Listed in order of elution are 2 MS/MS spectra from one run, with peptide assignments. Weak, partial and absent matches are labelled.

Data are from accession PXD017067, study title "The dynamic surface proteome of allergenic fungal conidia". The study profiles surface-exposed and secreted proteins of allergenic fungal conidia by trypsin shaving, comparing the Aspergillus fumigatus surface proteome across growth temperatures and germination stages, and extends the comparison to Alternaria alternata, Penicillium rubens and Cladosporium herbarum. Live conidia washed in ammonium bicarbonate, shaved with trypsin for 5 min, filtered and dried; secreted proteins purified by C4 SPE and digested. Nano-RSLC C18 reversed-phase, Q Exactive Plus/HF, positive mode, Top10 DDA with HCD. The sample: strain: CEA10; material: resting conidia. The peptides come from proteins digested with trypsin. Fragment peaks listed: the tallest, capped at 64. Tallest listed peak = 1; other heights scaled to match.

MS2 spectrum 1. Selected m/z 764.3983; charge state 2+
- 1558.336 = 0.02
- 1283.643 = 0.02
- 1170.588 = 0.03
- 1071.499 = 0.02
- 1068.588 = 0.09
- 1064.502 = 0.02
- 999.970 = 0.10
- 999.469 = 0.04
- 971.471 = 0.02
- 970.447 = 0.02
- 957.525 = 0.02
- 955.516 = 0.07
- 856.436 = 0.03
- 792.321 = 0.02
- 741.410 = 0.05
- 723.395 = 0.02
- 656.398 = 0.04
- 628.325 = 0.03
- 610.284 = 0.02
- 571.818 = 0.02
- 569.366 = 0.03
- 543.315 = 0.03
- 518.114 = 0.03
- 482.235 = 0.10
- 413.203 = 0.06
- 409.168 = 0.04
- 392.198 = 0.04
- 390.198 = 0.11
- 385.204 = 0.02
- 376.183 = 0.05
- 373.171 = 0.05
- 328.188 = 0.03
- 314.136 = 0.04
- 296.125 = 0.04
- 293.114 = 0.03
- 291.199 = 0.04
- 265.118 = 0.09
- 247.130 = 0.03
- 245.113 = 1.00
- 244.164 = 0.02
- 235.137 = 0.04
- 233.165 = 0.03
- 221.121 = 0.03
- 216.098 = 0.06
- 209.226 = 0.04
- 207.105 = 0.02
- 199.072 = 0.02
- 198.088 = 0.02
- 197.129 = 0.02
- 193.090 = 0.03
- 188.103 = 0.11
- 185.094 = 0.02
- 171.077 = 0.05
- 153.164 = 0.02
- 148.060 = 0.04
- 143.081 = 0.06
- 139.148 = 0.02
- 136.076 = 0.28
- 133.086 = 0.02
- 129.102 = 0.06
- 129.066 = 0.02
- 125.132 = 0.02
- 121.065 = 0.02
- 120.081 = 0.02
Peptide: NTPSEVSKIVDIPE
Certainty: very weak
Explained peaks: y1 = 148.060, a2 = 188.103, b2-H2O = 198.088, b2-NH3 = 199.072, b2 = 216.098, y2 = 245.113, b3-NH3 = 296.125, internal PSE = 314.136, internal IVD = 328.188, b8-H2O²⁺ = 413.203, b6-H2O = 610.284, b11 = 1170.588

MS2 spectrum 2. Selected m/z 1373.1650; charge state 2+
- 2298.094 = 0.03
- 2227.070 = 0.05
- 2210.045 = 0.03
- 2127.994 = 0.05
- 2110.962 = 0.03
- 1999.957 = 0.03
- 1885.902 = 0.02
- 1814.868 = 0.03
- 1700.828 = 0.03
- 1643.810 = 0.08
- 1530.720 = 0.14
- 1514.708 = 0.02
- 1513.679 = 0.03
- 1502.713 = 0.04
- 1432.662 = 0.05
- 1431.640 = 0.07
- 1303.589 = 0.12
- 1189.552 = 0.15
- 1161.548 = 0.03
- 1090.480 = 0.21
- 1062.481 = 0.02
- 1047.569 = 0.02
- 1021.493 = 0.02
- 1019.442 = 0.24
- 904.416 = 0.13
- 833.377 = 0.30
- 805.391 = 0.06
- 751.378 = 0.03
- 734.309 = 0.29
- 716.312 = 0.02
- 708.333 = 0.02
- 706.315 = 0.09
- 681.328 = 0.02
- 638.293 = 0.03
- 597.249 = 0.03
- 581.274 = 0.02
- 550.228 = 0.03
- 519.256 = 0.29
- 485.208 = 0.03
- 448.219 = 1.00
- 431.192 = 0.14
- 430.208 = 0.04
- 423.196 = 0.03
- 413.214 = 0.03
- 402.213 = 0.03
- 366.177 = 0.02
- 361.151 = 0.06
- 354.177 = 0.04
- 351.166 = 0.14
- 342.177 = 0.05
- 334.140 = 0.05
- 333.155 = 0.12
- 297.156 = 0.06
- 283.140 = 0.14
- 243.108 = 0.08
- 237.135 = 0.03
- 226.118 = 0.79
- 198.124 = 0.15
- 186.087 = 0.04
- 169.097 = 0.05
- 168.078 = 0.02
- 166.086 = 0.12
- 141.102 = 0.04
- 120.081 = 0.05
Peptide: DGVDVE[-18.0106]HVADAVNAGVLGNANQVAPQGF
Certainty: very weak
Alternatives: D[-18.0106]GVDVEHVADAVNAGVLGNANQVAPQGF, very weak; DGVD[-18.0106]VEHVADAVNAGVLGNANQVAPQGF, very weak
These differ only in where the modification sits.
Explained peaks, assuming the first: immonium F = 120.081, internal AP-CO = 141.102, y1 = 166.086, internal AP = 169.097, internal NA = 186.087, internal PQ-CO = 198.124, internal PQ = 226.118, internal HV = 237.135, internal NQ = 243.108, internal PQG = 283.140, internal APQ = 297.156, y3-H2O = 333.155, y3-NH3 = 334.140, internal NQV = 342.177, y3 = 351.166, internal APQG = 354.177, internal ANQV = 413.214, internal HVAD = 423.196, y4-H2O = 430.208, y4-NH3 = 431.192, y4 = 448.219, y5 = 519.256, b6 = 597.249, a7 = 706.315, b7 = 734.309, b8 = 833.377, b9 = 904.416, b10 = 1019.442, a11 = 1062.481, b11 = 1090.480, a12 = 1161.548, b12 = 1189.552, b13 = 1303.589, b15 = 1431.640, a16 = 1502.713, b16-NH3 = 1513.679, b16 = 1530.720, b17 = 1643.810, b18 = 1700.828, b19 = 1814.868, b20 = 1885.902, b21 = 1999.957, b22-NH3 = 2110.962, b22 = 2127.994, b23-NH3 = 2210.045, b23 = 2227.070, b24 = 2298.094